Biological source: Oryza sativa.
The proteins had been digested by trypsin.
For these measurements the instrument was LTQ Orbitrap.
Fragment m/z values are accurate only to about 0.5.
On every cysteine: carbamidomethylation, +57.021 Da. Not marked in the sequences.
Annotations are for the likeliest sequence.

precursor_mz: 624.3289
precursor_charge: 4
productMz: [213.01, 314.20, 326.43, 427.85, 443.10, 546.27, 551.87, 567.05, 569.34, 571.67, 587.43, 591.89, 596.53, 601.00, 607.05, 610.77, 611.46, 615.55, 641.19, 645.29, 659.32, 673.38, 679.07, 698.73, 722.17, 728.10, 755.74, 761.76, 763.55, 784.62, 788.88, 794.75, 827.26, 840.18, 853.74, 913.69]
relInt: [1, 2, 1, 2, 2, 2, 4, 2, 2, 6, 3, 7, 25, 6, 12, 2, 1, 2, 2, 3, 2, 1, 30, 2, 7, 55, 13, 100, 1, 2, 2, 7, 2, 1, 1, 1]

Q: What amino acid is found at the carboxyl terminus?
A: K, lysine.

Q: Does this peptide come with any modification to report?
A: Yes, the peptide has acetylation on the N-terminus.

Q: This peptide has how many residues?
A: 23 residues.

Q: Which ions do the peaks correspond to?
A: 641.19 (y12++), 607.05 (y17+++), 645.29 (y18+++ +D), 679.07 (y19+++ +T), 728.10 (y20+++ +F), 761.76 (y21+++ +T), 794.75 (y22+++ +V), 443.10 (b4-H2O+), 659.32 (b6-H2O+), 755.74 (y21-H2O+++ or y21-NH3+++)

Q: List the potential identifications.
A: (ac)-AVTFTDLHTADGLKALEQHLSGK 99%

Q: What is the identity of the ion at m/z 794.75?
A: Identity of m/z 794.75: y22+++ - the last 22 residues (VTFTDLHTADGLKALEQHLSGK), charge 3+.